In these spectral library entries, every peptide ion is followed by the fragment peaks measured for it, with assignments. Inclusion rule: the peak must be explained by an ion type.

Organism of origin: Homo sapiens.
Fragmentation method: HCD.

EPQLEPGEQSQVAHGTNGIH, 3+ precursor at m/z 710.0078
110.0721 106 "Imm-H"
156.0778 366 "y1"
209.0930 47 "b2-H2O"
214.1566 43 "internal QL-CO"
215.1404 42 "internal LE-CO"
225.1246 48 "internal LE-H2O"
226.1200 49 "internal PQ"
242.1511 50 "internal QL"
243.1358 40 "internal LE"
284.1255 57 "internal EPG"
337.1529 999 "b3-H2O"
371.1944 57 "internal QLE"
450.2379 226 "b4-H2O"
468.2457 137 "b4"
579.2817 119 "b5-H2O"
597.2933 97 "b5"
598.2966 122 "y6"
627.2794 41 "internal PGEQSQ"
717.8423 52 "y14^2"
718.3420 69 "y7-NH3"
735.3618 113 "y7"
757.3644 88 "b14-NH3^2"
757.8616 128 "y15-NH3^2"
766.3704 869 "y15^2"
806.3973 105 "y8"
821.8877 141 "y16-H2O^2"
830.8995 85 "y16^2"
887.4374 50 "y17^2"
905.4615 63 "y9"
1120.5635 61 "y11"
1376.6556 135 "b13-NH3"
P(correct): 99%

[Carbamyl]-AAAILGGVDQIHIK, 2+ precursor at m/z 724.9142
147.1128 66 "y1"
157.1332 24 "internal AI-CO"
185.1280 25 "internal AI"
186.0871 358 "b2"
187.1074 78 "internal VD-CO"
215.1019 20 "internal VD"
251.1488 25 "internal IH"
256.1663 20 "internal AAI"
257.1240 999 "b3"
260.1965 51 "y2"
342.2119 24 "a4"
370.2082 471 "b4"
397.2553 132 "y3"
483.2932 73 "b5"
510.3406 21 "y4"
540.3140 55 "b6"
596.8573 23 "y11^2"
638.3976 58 "y5"
753.4254 91 "y6"
909.5171 179 "y8"
966.5364 715 "y9"
1079.6195 531 "y10"
1192.7039 99 "y11"
1302.7183 24 "b13"
P(correct): 99%

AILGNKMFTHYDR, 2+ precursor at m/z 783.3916
120.0816 263 "Imm-F"
136.0760 263 "Imm-Y"
157.1345 187 "a2"
175.1193 786 "y1"
290.1469 268 "y2"
453.2130 616 "y3"
590.2670 288 "y4"
691.3210 999 "y5"
838.3887 640 "y6"
839.3900 647 "y6 13C"
969.4416 347 "y7"
P(correct): 90%